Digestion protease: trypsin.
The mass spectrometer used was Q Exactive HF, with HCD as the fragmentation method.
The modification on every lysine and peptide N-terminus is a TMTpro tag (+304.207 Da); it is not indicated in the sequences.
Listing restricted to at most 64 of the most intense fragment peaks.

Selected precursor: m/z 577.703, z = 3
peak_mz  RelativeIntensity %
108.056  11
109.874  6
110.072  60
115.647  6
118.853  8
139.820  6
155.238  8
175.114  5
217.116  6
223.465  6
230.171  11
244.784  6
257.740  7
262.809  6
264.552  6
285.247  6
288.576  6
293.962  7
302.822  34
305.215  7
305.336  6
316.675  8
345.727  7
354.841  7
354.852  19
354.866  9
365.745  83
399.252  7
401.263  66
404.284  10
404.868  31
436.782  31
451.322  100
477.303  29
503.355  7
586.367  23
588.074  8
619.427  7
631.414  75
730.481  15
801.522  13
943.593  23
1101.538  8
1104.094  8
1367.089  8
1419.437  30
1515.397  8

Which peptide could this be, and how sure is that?
VVAGVATALGHK
Estimated probability: 0.99
Competing matches: -

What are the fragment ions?
- y1 +K, 451.322
- b1 +V, 404.284
- b2 +V, 503.355
- b4 +AG, 631.414
- b5 +V, 730.481
- b6 +A, 801.522
- imm(H), 110.072
- tag ion, 305.215

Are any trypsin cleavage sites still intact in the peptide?
None were missed.

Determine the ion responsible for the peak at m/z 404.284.
Peak m/z 404.284 -> b1: the first residue (V), charge 1+.

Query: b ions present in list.
b1, b2, b4, b5 and b6.